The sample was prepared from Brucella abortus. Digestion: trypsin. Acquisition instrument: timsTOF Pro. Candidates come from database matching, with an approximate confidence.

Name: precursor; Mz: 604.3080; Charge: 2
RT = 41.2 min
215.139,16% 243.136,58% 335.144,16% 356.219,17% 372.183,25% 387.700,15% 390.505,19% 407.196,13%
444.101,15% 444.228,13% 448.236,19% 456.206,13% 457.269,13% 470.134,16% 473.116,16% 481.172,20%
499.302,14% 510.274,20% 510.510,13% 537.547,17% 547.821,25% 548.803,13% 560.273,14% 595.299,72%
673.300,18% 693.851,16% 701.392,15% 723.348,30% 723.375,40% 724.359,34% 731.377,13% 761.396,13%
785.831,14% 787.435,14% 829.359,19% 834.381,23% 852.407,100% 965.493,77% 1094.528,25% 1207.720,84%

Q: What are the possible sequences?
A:
#1 LEIEQFIC(+57.02)R (secure, 99%)

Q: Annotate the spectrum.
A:
a2: 215.139
b2: 243.136
y2: 335.144
b3: 356.219
y3: 448.236
y4: 595.299
y5: 723.348
y6-H2O: 834.381
y6: 852.407
y7: 965.493
y8: 1094.528